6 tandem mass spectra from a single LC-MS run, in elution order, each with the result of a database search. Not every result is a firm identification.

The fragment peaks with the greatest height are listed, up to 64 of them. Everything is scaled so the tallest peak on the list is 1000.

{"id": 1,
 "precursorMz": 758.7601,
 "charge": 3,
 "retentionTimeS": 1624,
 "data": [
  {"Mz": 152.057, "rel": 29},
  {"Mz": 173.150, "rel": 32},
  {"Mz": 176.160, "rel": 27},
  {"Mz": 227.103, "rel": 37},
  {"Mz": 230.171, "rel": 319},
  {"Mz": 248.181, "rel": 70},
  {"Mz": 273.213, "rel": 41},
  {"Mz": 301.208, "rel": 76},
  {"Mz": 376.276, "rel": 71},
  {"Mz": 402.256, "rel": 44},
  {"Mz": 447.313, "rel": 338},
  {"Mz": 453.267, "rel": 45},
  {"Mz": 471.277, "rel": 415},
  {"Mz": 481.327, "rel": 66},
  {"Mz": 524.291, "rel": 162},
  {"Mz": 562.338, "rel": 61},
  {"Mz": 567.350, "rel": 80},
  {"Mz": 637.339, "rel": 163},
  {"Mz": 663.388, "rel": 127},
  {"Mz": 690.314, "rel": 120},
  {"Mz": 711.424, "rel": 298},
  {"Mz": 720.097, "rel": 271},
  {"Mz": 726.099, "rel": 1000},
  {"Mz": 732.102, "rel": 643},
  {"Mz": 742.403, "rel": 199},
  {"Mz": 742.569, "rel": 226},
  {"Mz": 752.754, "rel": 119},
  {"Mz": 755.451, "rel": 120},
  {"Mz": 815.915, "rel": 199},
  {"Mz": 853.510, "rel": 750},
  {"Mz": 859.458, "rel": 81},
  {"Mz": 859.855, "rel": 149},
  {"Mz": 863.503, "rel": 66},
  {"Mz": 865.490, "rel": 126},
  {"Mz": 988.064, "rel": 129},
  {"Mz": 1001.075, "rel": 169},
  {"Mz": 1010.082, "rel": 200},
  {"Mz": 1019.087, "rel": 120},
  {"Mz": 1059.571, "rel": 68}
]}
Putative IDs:
  [TMT6plex]-ATS[Phospho]PVK[TMT6plex]STTSITDAK[TMT6plex] 99%
Molecular formula: C87[13C]12H172N20[15N]3O34P; Precursor error: +4.2 ppm; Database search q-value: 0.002; Source protein: Anillin (ANLN, Q9NQW6); Taxon: Homo sapiens
Fragment ions: 726.099: prec-H3PO4+++; 853.510: y12++; 471.277: b3-H3PO4; 447.313: y2; 230.171: whole tag; 663.388: y4; 865.490: b13-H3PO4++; 755.451: y10++; 752.754: prec-H2O+++; 301.208: b1; 376.276: y1; 863.503: y6; 562.338: y3; 402.256: b2; 273.213: a1

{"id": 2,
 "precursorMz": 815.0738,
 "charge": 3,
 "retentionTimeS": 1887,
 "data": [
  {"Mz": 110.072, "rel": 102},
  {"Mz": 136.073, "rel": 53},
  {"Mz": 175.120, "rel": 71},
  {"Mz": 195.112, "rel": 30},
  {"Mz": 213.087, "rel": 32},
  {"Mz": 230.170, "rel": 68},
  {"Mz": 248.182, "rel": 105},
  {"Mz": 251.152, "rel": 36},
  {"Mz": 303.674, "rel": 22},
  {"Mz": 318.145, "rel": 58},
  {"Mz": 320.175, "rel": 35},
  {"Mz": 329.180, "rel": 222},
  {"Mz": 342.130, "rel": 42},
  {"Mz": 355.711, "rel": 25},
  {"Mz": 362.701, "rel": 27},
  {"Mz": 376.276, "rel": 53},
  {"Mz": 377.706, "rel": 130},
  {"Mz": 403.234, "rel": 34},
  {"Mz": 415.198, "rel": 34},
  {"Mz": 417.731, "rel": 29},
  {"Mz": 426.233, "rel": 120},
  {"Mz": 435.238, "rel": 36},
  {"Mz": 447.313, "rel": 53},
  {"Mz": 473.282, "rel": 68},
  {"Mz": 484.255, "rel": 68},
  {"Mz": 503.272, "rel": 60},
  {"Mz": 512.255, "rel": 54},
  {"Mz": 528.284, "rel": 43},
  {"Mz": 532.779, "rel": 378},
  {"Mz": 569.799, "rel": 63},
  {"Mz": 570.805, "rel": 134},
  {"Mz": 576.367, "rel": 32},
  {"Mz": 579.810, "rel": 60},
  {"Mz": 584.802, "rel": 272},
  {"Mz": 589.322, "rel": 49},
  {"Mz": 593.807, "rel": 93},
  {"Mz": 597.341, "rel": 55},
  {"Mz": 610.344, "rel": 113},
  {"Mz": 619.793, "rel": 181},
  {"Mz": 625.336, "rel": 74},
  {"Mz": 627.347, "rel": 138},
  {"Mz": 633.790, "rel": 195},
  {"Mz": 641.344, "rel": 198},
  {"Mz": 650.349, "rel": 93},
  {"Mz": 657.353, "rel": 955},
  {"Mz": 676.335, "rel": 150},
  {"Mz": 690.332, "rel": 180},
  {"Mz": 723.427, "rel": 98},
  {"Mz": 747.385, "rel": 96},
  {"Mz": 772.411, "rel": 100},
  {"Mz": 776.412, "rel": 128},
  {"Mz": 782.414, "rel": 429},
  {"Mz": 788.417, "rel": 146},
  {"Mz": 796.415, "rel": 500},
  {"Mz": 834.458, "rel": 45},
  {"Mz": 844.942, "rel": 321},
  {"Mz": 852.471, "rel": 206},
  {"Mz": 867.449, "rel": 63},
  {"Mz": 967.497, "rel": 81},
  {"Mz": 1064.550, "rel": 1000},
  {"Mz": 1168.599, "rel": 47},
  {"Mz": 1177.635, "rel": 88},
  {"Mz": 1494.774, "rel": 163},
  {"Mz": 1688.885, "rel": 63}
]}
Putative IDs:
  [TMT6plex]-DRSS[Phospho]PPPGYIPDELHQVAR 95%
Molecular formula: C101[13C]4H165N29[15N]O35P; Precursor error: +4.1 ppm; Source protein: Mitogen-activated protein kinase kinase kinase 2 (MAP3K2, Q9Y2U5); Taxon: Homo sapiens
Fragment ions: 1064.550: y9; 657.353: b4-H3PO4; 796.415: y14++; 782.414: prec-H3PO4+++; 532.779: y9++; 844.942: y15++; 584.802: b9-H3PO4++; 329.180: b4-H3PO4++; 852.471: y7; 641.344: b10-H3PO4++; 633.790: b9++; 690.332: b10++; 1494.774: y13; 377.706: b5-H3PO4++; 426.233: b6-H3PO4++; 610.344: y5; 110.072: imm(H); 723.427: y6; 747.385: b12-H3PO4++; 1177.635: y10; 967.497: y8; 625.336: int(PPPGYI); 175.120: y1; 230.170: whole tag; 484.255: y8++; 473.282: y4; 1688.885: y15; 503.272: b8-H3PO4++; 318.145: int(PGY); 512.255: int(PPPGY); 589.322: y10++; 1168.599: b9-H3PO4; 834.458: y7-H2O; 528.284: int(PPGYI); 342.130: int(PDE); 251.152: b2++; 415.198: int(PPGY); 213.087: int(PD); 195.112: int(PP); 417.731: y7-H2O++

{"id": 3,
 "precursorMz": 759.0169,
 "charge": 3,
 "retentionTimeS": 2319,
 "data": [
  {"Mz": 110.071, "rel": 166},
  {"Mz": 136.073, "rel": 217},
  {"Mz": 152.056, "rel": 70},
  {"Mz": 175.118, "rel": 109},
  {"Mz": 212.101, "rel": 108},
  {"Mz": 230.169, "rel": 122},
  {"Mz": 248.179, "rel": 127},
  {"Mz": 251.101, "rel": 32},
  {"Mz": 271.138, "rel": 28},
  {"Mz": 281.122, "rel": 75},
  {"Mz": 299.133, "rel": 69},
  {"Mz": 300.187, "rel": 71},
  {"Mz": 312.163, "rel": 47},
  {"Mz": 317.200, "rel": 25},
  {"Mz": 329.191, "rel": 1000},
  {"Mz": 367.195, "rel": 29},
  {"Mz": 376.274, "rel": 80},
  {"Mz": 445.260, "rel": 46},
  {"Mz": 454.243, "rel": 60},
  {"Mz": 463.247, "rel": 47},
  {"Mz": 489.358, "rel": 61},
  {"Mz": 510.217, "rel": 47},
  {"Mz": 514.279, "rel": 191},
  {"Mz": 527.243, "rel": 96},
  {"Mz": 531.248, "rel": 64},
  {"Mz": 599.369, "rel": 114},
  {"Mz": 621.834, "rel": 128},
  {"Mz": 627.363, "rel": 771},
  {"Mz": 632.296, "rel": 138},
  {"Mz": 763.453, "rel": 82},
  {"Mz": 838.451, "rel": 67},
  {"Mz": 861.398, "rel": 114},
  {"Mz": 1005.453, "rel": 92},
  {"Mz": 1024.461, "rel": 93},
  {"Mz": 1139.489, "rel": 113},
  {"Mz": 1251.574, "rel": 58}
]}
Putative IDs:
  [TMT6plex]-SQS[Phospho]LPNSLDYTQTSDPGR 98%
Molecular formula: C89[13C]4H149N25[15N]O38P; Precursor error: -3.5 ppm; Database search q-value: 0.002; Source protein: Regulator of microtubule dynamics protein 3 (RMDN3, Q96TC7); Taxon: Homo sapiens
Fragment ions: 329.191: y3; 627.363: b4-H3PO4; 136.073: imm(Y); 514.279: b3-H3PO4; 632.296: y6; 230.169: whole tag; 861.398: y8; 1139.489: y10; 175.118: y1; 212.101: int(PN); 527.243: int(PNSLD); 1024.461: y9; 1005.453: b7-H2O; 281.122: int(PNS-H2O); 299.133: int(PNS); 838.451: b6-H3PO4; 531.248: y5; 1251.574: b9; 312.163: y3-NH3; 445.260: b2; 317.200: b1

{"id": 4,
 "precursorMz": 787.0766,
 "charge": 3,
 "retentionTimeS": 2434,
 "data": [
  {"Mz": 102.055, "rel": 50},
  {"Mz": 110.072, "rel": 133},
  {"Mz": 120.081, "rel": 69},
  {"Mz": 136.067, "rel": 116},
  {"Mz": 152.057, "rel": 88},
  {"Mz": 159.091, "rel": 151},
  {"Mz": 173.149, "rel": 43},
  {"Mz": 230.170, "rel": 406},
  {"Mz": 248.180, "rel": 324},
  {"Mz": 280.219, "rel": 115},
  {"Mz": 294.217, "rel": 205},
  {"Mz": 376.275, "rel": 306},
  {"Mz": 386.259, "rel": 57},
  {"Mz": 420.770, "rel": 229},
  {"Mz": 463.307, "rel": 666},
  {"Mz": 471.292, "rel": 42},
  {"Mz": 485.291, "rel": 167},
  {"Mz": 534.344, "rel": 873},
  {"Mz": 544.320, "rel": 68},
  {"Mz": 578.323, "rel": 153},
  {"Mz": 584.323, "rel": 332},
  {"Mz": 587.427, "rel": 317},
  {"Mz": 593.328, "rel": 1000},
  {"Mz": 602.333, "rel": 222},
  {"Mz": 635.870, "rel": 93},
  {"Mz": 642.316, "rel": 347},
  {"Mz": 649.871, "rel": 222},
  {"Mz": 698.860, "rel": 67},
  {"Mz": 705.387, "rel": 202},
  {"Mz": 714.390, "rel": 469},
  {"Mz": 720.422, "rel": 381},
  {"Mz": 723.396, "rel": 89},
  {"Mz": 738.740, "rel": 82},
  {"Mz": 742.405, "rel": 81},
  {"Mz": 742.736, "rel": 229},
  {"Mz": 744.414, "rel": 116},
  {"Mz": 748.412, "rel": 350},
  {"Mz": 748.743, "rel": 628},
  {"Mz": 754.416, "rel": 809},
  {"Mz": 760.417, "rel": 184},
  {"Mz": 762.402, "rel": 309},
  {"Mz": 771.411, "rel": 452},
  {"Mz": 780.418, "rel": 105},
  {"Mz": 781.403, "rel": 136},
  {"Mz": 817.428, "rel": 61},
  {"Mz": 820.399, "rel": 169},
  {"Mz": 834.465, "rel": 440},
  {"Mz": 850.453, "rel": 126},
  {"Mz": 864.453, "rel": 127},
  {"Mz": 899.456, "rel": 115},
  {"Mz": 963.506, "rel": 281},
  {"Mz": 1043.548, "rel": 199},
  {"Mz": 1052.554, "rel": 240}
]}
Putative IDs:
  [TMT6plex]-K[TMT6plex]PSS[Phospho]ETDIENWASK[TMT6plex] 90%
  [TMT6plex]-K[TMT6plex]PS[Phospho]SETDIENWASK[TMT6plex] 5%
The peaks do not settle the modification site.
Molecular formula: C92[13C]12H167N21[15N]3O35P; Precursor error: +0.1 ppm; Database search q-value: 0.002; Source protein: Rho GTPase-activating protein 39 (ARHGAP39, Q9C0H5); Taxon: Homo sapiens
Fragment ions (first sequence): 593.328: b7-H3PO4++; 534.344: y3; 754.416: prec-H3PO4+++; 463.307: y2; 714.390: b9-H3PO4++; 771.411: b10-H3PO4++; 834.465: y5; 230.170: whole tag; 720.422: y4; 642.316: b7++; 587.427: b1; 376.275: y1; 963.506: y6; 420.770: b4-H3PO4++; 649.871: b8-H3PO4++; 294.217: b1++; 820.399: b10++; 485.291: b5-H3PO4++; 159.091: imm(W); 781.403: prec-NH3+++; 864.453: b11-H3PO4++; 698.860: b8++; 386.259: b3++; 102.055: imm(E)

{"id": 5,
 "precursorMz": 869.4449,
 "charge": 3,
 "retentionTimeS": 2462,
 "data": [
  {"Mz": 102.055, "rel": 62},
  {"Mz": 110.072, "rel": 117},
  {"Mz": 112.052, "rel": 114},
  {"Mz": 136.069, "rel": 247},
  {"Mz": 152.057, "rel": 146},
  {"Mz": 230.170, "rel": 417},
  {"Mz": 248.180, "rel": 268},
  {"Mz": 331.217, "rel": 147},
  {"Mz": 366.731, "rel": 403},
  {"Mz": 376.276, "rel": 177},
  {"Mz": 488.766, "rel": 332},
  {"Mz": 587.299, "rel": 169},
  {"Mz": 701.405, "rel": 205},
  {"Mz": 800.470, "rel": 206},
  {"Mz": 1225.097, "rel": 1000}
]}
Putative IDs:
  [TMT6plex]-TIQEVLEEQSEDEDREAK[TMT6plex] 90%
Molecular formula: C103[13C]8H182N26[15N]2O43; Precursor error: +0.2 ppm; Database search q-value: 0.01; Source protein: DNA ligase 1 (LIG1, P18858); Taxon: Homo sapiens
Fragment ions: 230.170: whole tag; 366.731: y4++; 488.766: y6++; 800.470: b5; 701.405: b4; 376.276: y1; 331.217: b1; 102.055: imm(E)

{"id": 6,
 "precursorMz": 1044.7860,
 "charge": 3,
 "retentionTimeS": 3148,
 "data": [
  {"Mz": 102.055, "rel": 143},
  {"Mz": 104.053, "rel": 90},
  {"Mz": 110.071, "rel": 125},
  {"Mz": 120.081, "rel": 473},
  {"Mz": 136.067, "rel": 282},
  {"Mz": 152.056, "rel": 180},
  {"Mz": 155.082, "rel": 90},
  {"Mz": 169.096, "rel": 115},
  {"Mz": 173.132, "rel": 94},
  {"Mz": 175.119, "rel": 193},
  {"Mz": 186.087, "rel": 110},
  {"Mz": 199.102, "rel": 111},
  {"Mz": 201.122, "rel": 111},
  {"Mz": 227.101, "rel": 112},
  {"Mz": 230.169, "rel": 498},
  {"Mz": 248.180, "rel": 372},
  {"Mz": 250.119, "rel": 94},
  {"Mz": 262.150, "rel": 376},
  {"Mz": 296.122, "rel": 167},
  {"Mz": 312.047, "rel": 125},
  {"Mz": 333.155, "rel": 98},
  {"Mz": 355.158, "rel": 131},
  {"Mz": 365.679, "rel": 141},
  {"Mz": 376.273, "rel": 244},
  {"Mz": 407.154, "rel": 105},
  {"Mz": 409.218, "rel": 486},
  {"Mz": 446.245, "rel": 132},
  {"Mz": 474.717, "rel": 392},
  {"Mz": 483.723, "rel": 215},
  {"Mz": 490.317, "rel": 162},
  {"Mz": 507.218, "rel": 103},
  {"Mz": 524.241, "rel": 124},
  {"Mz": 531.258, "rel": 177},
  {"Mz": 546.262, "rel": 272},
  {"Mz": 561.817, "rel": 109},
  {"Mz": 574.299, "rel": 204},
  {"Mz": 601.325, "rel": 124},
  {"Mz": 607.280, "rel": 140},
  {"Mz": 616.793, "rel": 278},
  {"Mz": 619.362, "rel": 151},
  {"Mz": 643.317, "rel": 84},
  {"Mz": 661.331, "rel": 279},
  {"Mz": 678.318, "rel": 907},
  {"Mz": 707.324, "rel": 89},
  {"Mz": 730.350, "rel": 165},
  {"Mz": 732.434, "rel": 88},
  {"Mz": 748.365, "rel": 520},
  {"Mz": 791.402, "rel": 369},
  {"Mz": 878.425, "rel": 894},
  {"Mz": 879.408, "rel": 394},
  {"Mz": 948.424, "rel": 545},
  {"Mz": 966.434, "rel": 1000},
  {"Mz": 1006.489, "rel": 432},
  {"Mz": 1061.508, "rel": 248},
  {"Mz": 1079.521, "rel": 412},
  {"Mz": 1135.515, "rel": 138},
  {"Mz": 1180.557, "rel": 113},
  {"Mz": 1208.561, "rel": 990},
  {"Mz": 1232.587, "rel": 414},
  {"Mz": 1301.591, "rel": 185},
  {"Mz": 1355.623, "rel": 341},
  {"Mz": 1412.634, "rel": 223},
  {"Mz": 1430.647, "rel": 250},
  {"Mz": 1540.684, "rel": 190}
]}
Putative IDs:
  [TMT6plex]-SEQSSMSIEFGQESPEQS[Phospho]LAM[Oxidation]DFSR 60%
  [TMT6plex]-SEQSSMSIEFGQES[Phospho]PEQSLAM[Oxidation]DFSR 40%
The peaks do not settle the modification site.
Source protein: Microtubule-associated protein 1B (MAP1B, P46821); Taxon: Homo sapiens
Fragment ions (first sequence): 966.434: b7; 1208.561: b9; 678.318: y6-CH4SO; 948.424: b7-H2O; 748.365: b5; 230.169: whole tag; 409.218: y3; 120.081: imm(F); 1079.521: b8; 879.408: b6; 262.150: y2; 791.402: y7-CH4SO; 1355.623: b10; 661.331: b4; 1061.508: b8-H2O; 1412.634: b11; 574.299: b3; 175.119: y1; 730.350: b5-H2O; 102.055: imm(E); 607.280: y5-CH4SO; 446.245: b2; 355.158: int(PEQ); 524.241: y4; 227.101: int(PE); 201.122: int(SI); 186.087: int(GQ); 507.218: y4-NH3; 333.155: int(FGQ); 104.053: imm(M); 643.317: b4-H2O

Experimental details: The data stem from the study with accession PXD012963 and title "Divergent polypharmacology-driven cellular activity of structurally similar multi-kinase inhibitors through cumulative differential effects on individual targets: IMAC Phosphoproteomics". Source organism: Homo sapiens. Sample conditions: strain: NCI-H1155; material: cells; health: lung cancer cell line; dose: 1 µM; time: 3 h; extract: IMAC phosphopeptide enrichment; tmt channels: DMSO vehicle, foretinib, cabozantinib (duplicates each). Digestion of the proteins employed trypsin. The instrument in this experiment was Q Exactive.